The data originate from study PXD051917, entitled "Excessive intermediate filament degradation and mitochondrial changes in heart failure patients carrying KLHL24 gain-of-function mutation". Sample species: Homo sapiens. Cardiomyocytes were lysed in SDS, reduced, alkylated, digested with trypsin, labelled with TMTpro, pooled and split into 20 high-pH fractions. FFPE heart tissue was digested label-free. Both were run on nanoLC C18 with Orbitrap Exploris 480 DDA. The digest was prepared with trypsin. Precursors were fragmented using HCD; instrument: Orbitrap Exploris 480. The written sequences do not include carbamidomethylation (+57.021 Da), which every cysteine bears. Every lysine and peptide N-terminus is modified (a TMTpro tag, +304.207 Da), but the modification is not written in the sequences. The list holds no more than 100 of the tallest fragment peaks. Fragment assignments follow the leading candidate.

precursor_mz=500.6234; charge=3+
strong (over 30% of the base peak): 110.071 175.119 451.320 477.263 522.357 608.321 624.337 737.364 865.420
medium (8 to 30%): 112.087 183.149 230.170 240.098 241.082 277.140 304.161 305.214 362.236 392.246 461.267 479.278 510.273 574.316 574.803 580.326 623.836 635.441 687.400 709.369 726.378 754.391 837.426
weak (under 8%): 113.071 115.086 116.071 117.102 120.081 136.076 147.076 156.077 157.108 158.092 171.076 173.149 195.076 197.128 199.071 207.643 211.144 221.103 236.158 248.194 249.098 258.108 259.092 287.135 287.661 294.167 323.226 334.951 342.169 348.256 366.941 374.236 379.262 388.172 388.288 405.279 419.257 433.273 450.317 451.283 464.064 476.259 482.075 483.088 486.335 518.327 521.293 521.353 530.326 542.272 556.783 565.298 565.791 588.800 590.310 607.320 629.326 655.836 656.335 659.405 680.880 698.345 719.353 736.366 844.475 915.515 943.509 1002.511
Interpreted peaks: 305.21 is cleaved tag, 392.25 is b1+, 451.28 is a2+, 451.32 is y1+, 461.27 is b2-H2O+, 479.28 is b2+, 522.36 is y2+, 580.33 is a3+, 590.31 is b3-H2O+, 608.32 is b3+, 635.44 is y3+, 709.37 is a4+, 719.35 is b4-H2O+, 737.36 is b4+, 837.43 is a5+, 865.42 is b5+
Sequence: SSEEQIAK
Estimated probability: 0.99
Chemical formula: C52[13C]14H112N12[15N]4O22
Calculated mass: 1498.8488 Da
Error: -0.3 ppm
Matched intensity: 37%
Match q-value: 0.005
Species: Homo sapiens
Neutral mass: 1498.848 Da